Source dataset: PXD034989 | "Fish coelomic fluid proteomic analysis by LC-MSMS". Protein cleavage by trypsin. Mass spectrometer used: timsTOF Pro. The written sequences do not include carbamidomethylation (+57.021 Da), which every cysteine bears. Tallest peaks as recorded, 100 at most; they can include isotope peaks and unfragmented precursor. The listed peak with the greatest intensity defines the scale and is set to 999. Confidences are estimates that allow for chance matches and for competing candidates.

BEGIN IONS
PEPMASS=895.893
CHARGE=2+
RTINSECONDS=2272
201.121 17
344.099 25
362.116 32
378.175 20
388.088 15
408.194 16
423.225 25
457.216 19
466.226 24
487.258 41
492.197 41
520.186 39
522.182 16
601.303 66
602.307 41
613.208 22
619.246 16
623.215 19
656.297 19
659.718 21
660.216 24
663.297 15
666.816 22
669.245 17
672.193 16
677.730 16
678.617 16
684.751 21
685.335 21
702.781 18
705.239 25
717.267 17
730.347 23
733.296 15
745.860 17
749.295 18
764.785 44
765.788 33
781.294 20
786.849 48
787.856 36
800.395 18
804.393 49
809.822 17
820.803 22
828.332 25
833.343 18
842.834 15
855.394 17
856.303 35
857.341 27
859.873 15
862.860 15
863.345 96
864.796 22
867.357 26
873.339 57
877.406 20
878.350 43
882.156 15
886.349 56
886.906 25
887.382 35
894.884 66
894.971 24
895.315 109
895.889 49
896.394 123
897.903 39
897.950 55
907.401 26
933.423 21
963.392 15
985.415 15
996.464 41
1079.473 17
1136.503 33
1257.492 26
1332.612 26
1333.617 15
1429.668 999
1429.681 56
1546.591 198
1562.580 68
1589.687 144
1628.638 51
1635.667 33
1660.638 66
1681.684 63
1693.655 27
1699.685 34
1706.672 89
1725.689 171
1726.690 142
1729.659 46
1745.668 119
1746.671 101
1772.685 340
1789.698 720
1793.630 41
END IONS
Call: NSCPPVGDSFENPTNR
Estimated confidence: 99%
Calculated monoisotopic mass: 1789.7690 Da
Share of listed intensity explained: 28%
Backbone bonds with an ion: 9 of 15
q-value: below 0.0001
Measured neutral mass: 1789.771 Da
Fragment assignments: 344.099 (b3-H2O) | 362.116 (b3) | 466.226 (PPVGD internal) | 487.258 (y4) | 601.303 (y5) | 602.307 (y5 iso1) | 666.816 (y12(2+)) | 730.347 (y6) | 786.849 (y14-NH3(2+)) | 877.406 (y7) | 887.382 (precursor-NH3(2+)) | 895.889 (precursor(2+)) | 1079.473 (y9) | 1136.503 (y10) | 1332.612 (y12) | 1333.617 (y12 iso1) | 1429.668 (y13) | 1589.687 (y14)